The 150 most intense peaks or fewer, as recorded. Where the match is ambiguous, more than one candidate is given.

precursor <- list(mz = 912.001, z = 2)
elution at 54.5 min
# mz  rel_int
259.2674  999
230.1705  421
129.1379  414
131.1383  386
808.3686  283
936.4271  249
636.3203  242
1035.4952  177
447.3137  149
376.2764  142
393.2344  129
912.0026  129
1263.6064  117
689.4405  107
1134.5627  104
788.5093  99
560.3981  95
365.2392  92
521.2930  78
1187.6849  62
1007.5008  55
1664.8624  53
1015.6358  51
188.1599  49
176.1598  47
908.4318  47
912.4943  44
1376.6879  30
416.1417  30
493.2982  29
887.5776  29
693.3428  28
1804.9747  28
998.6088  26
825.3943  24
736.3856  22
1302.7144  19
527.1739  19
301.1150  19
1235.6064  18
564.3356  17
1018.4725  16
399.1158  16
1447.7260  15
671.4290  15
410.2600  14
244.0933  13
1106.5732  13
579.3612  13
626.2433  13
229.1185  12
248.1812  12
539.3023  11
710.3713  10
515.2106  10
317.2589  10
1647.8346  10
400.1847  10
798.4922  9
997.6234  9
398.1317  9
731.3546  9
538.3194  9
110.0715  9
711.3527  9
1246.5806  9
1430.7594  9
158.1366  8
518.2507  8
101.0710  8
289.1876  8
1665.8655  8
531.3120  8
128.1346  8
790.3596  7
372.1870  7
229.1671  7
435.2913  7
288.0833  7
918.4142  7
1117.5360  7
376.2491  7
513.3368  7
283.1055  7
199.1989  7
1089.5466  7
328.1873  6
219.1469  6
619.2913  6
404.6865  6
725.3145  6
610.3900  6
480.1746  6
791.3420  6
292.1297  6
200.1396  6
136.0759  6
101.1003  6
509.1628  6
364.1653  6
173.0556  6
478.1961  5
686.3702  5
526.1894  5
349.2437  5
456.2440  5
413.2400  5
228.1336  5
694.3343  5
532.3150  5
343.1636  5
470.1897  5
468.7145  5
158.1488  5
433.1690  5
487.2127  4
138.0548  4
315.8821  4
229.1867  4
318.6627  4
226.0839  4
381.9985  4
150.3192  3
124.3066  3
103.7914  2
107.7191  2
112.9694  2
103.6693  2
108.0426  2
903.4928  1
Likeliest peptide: [+229.1629]-YQDGDQVVEIAK[+229.1629]
Confidence: 0.99
Other candidates: n/a
Formula: C75[13C]8H133N17[15N]2O26
Explained intensity: 70%
Cleavages seen: 11 of 11
Protein match: Uncharacterized protein YqjE (yqjE, P54542)
Protein positions: 291-302
Protein's organism: Bacillus subtilis
Measured neutral mass: 1821.987 Da
Order taken from the database: none
Labelled peaks: y1 = 376.2764 | y2 = 447.3137 | y3 = 560.3981 | y4 = 689.4405 | y5 = 788.5093 | y6 = 887.5776 | y7 = 1015.6358 | y9 = 1187.6849 | y10 = 1302.7144 | y11 = 1430.7594 | b1 = 393.2344 | b2 = 521.2930 | b3 = 636.3203 | b4 = 693.3428 | b5 = 808.3686 | b6 = 936.4271 | b7 = 1035.4952 | b8 = 1134.5627 | b9 = 1263.6064 | b10 = 1376.6879 | b11 = 1447.7260 | y4-H2O = 671.4290 | y6-H2O++ = 435.2913 | y7-H2O = 997.6234 | y7-NH3 = 998.6088 | b3-NH3 = 619.2913 | b5-H2O = 790.3596 | b5-NH3 = 791.3420 | b6-H2O = 918.4142 | b7-NH3 = 1018.4725 | b8-NH3 = 1117.5360 | b9-NH3 = 1246.5806 | a1 = 365.2392 | a2 = 493.2982 | a6 = 908.4318 | a7 = 1007.5008 | a8 = 1106.5732 | a9 = 1235.6064 | precursor-NH3++ = 903.4928 | precursor++ = 912.0026 | int(DG) = 173.0556 | int(QV-CO) = 200.1396 | int(QV) = 228.1336 | int(VE) = 229.1185 | int(QD) = 244.0933 | int(DGD) = 288.0833 | int(QDG) = 301.1150 | int(VVE) = 328.1873 | int(DQV) = 343.1636 | int(GDQV) = 400.1847 | int(VEIA) = 413.2400 | int(QDGD) = 416.1417 | int(QVVE) = 456.2440 | imm. Q = 101.0710 | imm. Y = 136.0759 | tag ion = 230.1705 | tag reporter = 128.1346 | tag reporter = 129.1379 | tag reporter = 131.1383

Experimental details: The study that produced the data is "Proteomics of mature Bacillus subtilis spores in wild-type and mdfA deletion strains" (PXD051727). The sample was taken from Bacillus subtilis PY79. Recorded for this sample: strain: PY79; material: mature spores; extract: high pH reversed-phase peptide fraction; fraction: 2. Protease: trypsin. The measurements were made on Orbitrap Fusion.